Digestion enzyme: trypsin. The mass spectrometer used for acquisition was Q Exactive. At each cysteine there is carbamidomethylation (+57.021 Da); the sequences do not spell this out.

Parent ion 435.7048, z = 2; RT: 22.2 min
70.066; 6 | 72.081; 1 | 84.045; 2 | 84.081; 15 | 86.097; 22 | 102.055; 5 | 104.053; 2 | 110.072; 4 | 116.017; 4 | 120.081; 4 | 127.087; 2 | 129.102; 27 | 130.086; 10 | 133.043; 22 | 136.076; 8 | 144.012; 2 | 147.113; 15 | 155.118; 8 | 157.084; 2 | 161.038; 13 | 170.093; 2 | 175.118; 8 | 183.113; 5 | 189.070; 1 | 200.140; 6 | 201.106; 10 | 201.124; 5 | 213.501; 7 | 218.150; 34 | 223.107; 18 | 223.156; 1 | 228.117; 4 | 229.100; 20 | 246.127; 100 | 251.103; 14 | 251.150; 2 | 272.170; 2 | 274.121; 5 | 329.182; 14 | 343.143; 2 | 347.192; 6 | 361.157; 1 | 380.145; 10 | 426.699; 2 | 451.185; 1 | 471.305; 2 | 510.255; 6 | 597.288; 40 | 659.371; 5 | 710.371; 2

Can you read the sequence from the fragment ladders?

A precursor at m/z 435.7048 with charge 2+ means a neutral mass of 869.395 Da.

y ladder, read from the C-terminal end, beginning with water plus a proton (19.018):
y1 147.113: +128.095 = K
y2 218.150: +71.037 = A
y3 347.192: +129.042 = E
y4 510.255: +163.063 = Y
y5 597.288: +87.033 = S
y6 710.371: +113.083 = L/I
From the final y ion to the full peptide (MH+): 160.03 = C(+57.02)

Here is the b series, read from the N-terminus and starting from a proton (1.007):
b2 274.121: +273.114 = a mass that would fit C(+57.02) + L/I, or S + W
b3 361.157: +87.036 = S

Matched to CISYEAK, 869.395 Da calc. Caveat: nothing in these steps tells L from I.

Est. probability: 0.99
Fragment ions:
147.113 → y1
218.150 → y2
347.192 → y3
510.255 → y4
597.288 → y5
710.371 → y6
274.121 → b2
361.157 → b3
129.102 → y1-18
130.086 → y1-17
200.140 → y2-18
201.124 → y2-17
329.182 → y3-18
343.143 → b3-18
133.043 → a1
246.127 → a2
426.699 → parent-18^2
223.107 → internal SY-28
251.103 → internal SY
380.145 → internal SYE
451.185 → internal SYEA
84.045 → imm. E-18
84.081 → imm. K-17
86.097 → imm. L/I
102.055 → imm. E
136.076 → imm. Y